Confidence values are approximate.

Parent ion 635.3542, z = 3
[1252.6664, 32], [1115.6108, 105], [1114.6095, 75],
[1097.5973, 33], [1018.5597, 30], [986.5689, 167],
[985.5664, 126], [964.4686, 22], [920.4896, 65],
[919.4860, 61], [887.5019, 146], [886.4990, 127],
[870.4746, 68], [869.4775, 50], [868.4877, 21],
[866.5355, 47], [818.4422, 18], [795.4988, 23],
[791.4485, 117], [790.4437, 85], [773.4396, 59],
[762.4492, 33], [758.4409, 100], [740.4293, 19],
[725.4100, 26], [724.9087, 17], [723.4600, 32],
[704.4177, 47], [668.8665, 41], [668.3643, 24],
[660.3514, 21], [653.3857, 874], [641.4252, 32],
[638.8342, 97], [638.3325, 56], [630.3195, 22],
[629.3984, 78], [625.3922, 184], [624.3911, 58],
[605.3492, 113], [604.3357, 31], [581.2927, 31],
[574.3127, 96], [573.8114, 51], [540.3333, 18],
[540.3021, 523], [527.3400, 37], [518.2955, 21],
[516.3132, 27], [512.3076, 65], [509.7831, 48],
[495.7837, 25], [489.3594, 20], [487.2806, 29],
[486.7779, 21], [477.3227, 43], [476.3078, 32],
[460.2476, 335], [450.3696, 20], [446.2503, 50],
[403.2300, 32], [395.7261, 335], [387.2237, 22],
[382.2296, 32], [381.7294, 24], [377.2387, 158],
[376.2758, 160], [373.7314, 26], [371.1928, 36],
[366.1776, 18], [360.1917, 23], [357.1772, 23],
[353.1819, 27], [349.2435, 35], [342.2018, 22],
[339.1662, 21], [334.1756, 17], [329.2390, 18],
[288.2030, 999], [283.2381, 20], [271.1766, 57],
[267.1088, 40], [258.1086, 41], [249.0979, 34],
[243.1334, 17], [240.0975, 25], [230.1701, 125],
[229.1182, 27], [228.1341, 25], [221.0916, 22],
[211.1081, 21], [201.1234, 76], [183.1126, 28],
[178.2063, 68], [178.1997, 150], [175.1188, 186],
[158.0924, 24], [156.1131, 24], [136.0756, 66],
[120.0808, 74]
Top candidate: [TMT6plex]-FYIHEVQELIDIR
Chance of being right: 0.99
Alternatives: none
Elemental formula: C86[13C]4H139N20[15N]O24; Error: +0.1 ppm; Share of listed intensity explained: 69%; Protein's organism: Mus musculus; Measured neutral mass: 1903.041 Da; Stretches of unproven order: none
Annotated peaks: 120.0808 = Imm-F; 136.0756 = Imm-Y; 158.0924 = y1-NH3; 175.1188 = y1; 201.1234 = EV-CO internal; 211.1081 = EV-H2O internal; 228.1341 = VQ internal; 229.1182 = EV internal; 230.1701 = cleaved tag; 240.0975 = QE-H2O internal; 243.1334 = EL internal; 249.0979 = HE-H2O internal; 258.1086 = QE internal; 267.1088 = HE internal; 271.1766 = y2-NH3; 288.2030 = y2; 339.1662 = EVQ-H2O internal; 342.2018 = LID internal; 349.2435 = a1; 353.1819 = QEL-H2O internal; 357.1772 = EVQ internal; 366.1776 = HEV internal; 371.1928 = QEL internal; 377.2387 = b1; 395.7261 = b4^2; 403.2300 = y3; 460.2476 = b5^2; 509.7831 = b6^2; 512.3076 = a2; 516.3132 = y4; 540.3021 = b2; 573.8114 = b7^2; 625.3922 = a3; 629.3984 = y5; 638.3325 = b8^2; 653.3857 = b3; 740.4293 = y6-H2O; 758.4409 = y6; 762.4492 = a4; 790.4437 = b4; 868.4877 = y7-H2O; 869.4775 = y7-NH3; 886.4990 = y7; 919.4860 = b5; 920.4896 = b5+i; 985.5664 = y8; 1018.5597 = b6; 1114.6095 = y9

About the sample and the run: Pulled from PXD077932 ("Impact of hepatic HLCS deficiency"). Sampled organism(s): Mus musculus. The sample: run type: fraction series; material: liver; genotype: Hlcs floxed; time: 24 h fasted; tmt mix: eGFP-injected control and iCre-injected Hlcs liver knockout; fraction: 8. Protein cleavage by trypsin. MS instrument: Orbitrap Fusion Lumos | fragmentation: HCD.